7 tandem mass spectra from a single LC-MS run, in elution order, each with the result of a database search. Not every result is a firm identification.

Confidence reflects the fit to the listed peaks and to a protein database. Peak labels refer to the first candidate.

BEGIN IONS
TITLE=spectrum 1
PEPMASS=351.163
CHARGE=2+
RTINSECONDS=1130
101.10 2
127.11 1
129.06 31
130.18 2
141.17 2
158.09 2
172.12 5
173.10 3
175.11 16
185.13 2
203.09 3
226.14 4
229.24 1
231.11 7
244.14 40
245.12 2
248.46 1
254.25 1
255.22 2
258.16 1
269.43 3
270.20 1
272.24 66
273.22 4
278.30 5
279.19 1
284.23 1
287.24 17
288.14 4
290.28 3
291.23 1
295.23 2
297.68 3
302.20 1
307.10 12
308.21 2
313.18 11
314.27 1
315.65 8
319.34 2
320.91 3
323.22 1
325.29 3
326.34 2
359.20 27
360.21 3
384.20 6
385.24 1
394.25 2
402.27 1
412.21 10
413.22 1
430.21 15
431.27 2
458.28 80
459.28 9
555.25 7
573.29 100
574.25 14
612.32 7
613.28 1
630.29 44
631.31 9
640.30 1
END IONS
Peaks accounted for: none
Plausible peptides: no reliable match

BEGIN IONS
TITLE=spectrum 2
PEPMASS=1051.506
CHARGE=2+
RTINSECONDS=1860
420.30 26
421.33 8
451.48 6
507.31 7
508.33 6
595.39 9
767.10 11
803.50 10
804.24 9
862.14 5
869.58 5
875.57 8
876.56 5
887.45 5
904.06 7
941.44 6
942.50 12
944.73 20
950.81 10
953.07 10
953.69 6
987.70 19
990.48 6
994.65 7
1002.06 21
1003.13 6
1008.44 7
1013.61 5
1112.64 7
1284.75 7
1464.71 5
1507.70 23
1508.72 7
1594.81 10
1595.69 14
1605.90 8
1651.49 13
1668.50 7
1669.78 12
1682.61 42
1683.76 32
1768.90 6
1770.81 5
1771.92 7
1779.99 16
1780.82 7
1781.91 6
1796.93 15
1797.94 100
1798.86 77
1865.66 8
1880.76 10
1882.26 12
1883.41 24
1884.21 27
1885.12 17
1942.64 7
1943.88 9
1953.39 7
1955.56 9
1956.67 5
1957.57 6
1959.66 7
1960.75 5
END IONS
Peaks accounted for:
y4: 767.10
y6: 953.07
y12: 1595.69
y13: 1682.61
b1: 420.30
b2: 507.31
b13: 1651.49
b1 M+1: 421.33
y13 M+1: 1683.76
Plausible peptides:
1. [iTRAQ8plex]-DSSHSEDSEGTTNK[iTRAQ8plex] (0.90)
Mods: an iTRAQ 8-plex tag on the N-terminus and an iTRAQ 8-plex tag on K14

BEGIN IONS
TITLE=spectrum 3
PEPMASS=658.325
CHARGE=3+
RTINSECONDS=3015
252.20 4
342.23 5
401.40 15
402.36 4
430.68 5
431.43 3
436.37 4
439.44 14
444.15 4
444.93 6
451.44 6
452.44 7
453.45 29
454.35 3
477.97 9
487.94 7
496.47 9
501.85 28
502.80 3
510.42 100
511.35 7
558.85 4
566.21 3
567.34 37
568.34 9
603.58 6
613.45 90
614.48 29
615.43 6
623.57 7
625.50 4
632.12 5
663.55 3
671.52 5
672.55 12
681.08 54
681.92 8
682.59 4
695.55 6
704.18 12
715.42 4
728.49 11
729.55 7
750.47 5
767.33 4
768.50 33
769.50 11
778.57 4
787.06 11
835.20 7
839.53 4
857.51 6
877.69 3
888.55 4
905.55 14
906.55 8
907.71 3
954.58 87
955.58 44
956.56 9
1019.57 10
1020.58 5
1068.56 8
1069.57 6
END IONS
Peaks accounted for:
y3: 401.40
y5: 613.45
y6: 728.49
y7: 857.51
y8: 954.58
y8^2+: 477.97
y9: 1068.56
y10^2+: 603.58
y12^2+: 704.18
b1: 452.44
b2: 567.34
b4: 768.50
b5: 905.55
b5^2+: 453.45
b6: 1019.57
b6^2+: 510.42
b7^2+: 558.85
b8^2+: 623.57
b9^2+: 681.08
b11^2+: 787.06
y7-18: 839.53
b4-18: 750.47
b5-17: 888.55
y3 M+1: 402.36
b2 M+1: 568.34
y5 M+1: 614.48
b4 M+1: 769.50
b5 M+1: 906.55
y8 M+1: 955.58
b6 M+1: 1020.58
y9 M+1: 1069.57
Plausible peptides:
1. [iTRAQ8plex]-FDSNHNPEDPDIIR (0.99)
Mods: an iTRAQ 8-plex tag on the N-terminus

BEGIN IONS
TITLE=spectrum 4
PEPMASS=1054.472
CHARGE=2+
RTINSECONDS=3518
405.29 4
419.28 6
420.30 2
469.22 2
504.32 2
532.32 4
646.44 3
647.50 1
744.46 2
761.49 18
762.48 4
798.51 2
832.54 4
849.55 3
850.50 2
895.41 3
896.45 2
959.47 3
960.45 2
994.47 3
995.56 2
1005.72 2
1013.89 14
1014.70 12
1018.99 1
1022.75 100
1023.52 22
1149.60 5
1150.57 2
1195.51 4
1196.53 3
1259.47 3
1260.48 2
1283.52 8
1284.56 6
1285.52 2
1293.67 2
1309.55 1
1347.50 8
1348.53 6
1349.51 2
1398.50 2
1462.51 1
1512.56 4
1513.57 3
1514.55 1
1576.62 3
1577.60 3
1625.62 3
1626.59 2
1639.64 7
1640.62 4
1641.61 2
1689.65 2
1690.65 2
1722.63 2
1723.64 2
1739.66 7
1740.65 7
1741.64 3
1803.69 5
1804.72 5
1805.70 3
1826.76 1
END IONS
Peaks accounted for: none
Plausible peptides: unknown

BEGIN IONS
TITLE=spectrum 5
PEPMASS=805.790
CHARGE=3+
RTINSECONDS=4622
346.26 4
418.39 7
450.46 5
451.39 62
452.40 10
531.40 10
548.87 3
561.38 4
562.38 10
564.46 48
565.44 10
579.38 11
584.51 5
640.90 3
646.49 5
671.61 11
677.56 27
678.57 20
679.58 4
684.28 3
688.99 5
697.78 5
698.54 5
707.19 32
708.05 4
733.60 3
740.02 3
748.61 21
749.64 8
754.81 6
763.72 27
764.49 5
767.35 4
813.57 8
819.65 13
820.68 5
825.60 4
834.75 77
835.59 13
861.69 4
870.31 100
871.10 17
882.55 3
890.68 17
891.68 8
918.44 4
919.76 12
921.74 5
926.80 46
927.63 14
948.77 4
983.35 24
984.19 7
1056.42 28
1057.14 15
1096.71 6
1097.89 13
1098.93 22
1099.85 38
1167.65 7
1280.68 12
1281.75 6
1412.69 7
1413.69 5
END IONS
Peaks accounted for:
y1: 451.39
y2: 564.46
y3: 677.56
y4: 748.61
y5: 819.65
y6: 890.68
b1: 418.39
b2: 531.40
b3: 646.49
b4: 733.60
b10^2+: 671.61
b11: 1412.69
b11^2+: 707.19
b12^2+: 763.72
b14^2+: 834.75
b15^2+: 870.31
b16^2+: 926.80
b17^2+: 983.35
b14-18^2+: 825.60
y1 M+1: 452.40
y2 M+1: 565.44
y4 M+1: 749.64
y5 M+1: 820.68
y6 M+1: 891.68
b11 M+1: 1413.69
Plausible peptides:
1. [iTRAQ8plex]-LIDSTSTM[Oxidation]DGAIAAALLK[iTRAQ8plex] (0.99)
Mods: an iTRAQ 8-plex tag on the N-terminus, oxidation on M8 and an iTRAQ 8-plex tag on K18

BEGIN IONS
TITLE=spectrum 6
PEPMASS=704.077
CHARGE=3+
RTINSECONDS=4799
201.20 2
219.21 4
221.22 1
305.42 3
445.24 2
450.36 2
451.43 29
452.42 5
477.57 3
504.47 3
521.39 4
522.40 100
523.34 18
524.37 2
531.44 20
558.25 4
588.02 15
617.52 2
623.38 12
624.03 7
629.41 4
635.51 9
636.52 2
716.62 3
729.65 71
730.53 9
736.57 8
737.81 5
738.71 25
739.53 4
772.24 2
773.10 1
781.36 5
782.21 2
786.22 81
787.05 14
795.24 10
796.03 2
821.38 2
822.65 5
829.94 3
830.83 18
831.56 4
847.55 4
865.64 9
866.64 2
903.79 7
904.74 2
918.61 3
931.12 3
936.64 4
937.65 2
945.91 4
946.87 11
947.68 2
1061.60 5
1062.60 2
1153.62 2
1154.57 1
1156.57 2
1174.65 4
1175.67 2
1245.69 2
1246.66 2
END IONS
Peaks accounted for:
y1: 451.43
y2: 522.40
y3: 635.51
y4: 736.57
y5: 865.64
y6: 936.64
b2: 201.20
b4: 445.24
b5: 558.25
b6: 629.41
b7: 1061.60
b7^2+: 531.44
b8: 1174.65
b8^2+: 588.02
b9: 1245.69
b9^2+: 623.38
b11^2+: 738.71
b12^2+: 795.24
b13^2+: 830.83
y2-18: 504.47
y3-18: 617.52
y5-18: 847.55
y6-18: 918.61
y12-18^2+: 946.87
b11-18^2+: 729.65
b12-18^2+: 786.22
y1 M+1: 452.42
y2 M+1: 523.34
y3 M+1: 636.52
y5 M+1: 866.64
y6 M+1: 937.65
b7 M+1: 1062.60
b8 M+1: 1175.67
Plausible peptides:
1. [Acetyl]-ASEDIAK[iTRAQ8plex]LAETLAK[iTRAQ8plex] (0.99)
Mods: acetylation on the N-terminus, an iTRAQ 8-plex tag on K7 and an iTRAQ 8-plex tag on K14

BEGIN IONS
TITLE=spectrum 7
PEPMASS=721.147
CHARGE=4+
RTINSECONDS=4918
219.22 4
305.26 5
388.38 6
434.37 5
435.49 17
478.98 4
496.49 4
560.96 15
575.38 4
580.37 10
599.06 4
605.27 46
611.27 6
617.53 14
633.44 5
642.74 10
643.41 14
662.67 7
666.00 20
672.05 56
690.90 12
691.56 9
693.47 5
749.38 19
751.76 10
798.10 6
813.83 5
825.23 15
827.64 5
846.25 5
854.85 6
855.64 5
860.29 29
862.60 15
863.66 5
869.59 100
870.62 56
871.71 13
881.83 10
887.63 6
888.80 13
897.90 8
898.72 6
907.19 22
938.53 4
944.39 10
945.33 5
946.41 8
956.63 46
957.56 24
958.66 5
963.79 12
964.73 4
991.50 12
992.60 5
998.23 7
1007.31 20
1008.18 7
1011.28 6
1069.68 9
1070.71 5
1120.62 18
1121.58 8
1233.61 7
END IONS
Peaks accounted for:
y5: 643.41
y7: 869.59
y7^2+: 435.49
y8: 956.63
y8^2+: 478.98
y9: 1069.68
y10^2+: 751.76
y11^2+: 825.23
y12^2+: 881.83
y13^2+: 946.41
b1: 434.37
b4: 749.38
b5: 862.60
b6: 991.50
b7: 1120.62
b7^2+: 560.96
b8: 1233.61
b8^2+: 617.53
b9^2+: 690.90
b10^2+: 907.19
b11^2+: 963.79
b12^2+: 1007.31
y8-18: 938.53
b12-18^2+: 998.23
b5 M+1: 863.66
y7 M+1: 870.62
y8 M+1: 957.56
b6 M+1: 992.60
y9 M+1: 1070.71
b7 M+1: 1121.58
Plausible peptides:
1. [iTRAQ8plex]-EGEELEELM[Oxidation]K[iTRAQ8plex]LSPEELLLR (0.99)
Mods: an iTRAQ 8-plex tag on the N-terminus, oxidation on M9 and an iTRAQ 8-plex tag on K10
Protein match: Plastin 1 (Pls1, A0A0G2QC04)

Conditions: The sample analysed here came from Rattus rattus. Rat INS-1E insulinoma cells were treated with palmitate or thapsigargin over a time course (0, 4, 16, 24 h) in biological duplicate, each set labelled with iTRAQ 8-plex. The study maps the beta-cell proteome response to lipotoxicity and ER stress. Experimental condition: material: INS-1E insulinoma cells; strain: INS-1E. Enzyme used for proteolysis: trypsin. Fragmentation was carried out by CID, with LTQ Orbitrap Velos as the instrument. Fragments were measured at unit resolution, so match them within 0.5 m/z.